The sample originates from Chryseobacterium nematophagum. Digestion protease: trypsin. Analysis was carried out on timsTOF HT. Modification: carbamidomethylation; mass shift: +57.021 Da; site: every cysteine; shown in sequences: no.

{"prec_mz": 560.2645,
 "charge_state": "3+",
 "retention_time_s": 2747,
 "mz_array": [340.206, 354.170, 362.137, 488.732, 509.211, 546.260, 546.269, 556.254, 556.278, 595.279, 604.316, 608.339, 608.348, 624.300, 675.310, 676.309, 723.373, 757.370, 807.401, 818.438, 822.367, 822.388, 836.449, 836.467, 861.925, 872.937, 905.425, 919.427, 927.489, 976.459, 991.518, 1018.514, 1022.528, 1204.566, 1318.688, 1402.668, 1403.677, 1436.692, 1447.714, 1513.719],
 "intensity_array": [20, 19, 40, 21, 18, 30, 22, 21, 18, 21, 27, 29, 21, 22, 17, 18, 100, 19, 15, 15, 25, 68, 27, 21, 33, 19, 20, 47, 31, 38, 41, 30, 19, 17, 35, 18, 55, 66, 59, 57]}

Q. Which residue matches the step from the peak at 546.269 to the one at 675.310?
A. Difference 129.041, in line with glutamate (E) (residue mass 129.043).

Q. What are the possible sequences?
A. {"METIEVGPFEFHDK": 0.99}

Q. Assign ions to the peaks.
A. 362.137 b3, 488.732 y8^2+, 546.269 y4, 675.310 y5, 822.388 y6, 919.427 y7, 976.459 y8, 1204.566 y10

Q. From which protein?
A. 2,3,4,5-tetrahydropyridine-2,6-dicarboxylate N-succinyltransferase (D1632_10900, A0A3M7LCY1), residues 67 to 80 (not unique: other genes encoding it, 1).